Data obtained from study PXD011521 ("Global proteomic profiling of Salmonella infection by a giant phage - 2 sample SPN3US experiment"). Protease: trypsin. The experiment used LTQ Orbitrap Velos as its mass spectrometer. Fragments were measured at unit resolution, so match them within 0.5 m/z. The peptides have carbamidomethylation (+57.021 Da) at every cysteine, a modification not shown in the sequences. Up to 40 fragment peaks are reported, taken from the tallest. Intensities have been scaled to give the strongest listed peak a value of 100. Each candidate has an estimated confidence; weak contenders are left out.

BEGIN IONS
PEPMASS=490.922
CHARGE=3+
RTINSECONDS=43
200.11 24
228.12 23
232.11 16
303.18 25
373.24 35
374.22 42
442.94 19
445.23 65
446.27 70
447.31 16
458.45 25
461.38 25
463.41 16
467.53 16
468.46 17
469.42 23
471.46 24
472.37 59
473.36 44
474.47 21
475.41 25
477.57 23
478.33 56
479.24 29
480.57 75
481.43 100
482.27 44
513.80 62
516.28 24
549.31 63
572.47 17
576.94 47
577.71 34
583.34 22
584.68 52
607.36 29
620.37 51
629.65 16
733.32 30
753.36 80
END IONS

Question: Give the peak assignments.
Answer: y2+ +GR (232.11); y3+ +A (303.18); y4+ +A (374.22); y5+ +A (445.23); y6+ +A (516.28); y13++ (629.65); b8++ (442.94); b9++ +A (478.33); b10++ +A (513.80); b11++ +A (549.31); b12++ +A (584.68); b13++ +A (620.37); b9-H2O++ (469.42)

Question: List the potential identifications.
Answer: LVNTNVDQAAAAAGR (prob. 0.99)

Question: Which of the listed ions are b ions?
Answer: b8, b9, b10, b11, b12 and b13.